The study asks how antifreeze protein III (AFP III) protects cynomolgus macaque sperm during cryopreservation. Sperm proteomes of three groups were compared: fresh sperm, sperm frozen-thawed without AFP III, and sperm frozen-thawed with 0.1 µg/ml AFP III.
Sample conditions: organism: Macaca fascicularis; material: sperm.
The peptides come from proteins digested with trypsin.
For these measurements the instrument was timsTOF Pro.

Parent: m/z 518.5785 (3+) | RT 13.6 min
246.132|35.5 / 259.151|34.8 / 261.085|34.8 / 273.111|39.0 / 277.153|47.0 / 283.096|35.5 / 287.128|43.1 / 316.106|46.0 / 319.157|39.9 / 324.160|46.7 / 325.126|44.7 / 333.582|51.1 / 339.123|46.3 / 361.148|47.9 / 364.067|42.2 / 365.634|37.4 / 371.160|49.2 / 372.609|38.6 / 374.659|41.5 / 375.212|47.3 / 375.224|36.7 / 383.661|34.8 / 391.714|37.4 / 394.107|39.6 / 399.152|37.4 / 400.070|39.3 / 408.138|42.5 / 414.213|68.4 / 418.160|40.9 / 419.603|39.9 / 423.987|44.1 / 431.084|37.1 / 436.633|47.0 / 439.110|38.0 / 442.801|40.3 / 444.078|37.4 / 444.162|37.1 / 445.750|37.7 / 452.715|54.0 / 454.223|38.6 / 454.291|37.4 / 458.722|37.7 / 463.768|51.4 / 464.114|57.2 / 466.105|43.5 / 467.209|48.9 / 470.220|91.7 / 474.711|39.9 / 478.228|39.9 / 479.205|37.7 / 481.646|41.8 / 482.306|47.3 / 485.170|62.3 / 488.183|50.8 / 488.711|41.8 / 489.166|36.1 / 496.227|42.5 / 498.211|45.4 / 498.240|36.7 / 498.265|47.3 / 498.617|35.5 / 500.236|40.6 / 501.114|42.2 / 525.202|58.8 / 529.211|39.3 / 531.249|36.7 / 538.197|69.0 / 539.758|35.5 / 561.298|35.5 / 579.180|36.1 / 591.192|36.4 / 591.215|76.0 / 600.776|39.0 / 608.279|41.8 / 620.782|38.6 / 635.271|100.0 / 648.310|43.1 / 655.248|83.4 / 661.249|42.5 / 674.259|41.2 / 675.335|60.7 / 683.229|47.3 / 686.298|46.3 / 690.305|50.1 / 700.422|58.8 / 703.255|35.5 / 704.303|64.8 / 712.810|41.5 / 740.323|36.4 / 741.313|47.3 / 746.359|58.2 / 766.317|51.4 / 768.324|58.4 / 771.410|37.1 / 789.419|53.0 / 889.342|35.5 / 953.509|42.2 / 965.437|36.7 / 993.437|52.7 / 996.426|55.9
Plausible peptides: no confident match
Neutral mass: 1552.714 Da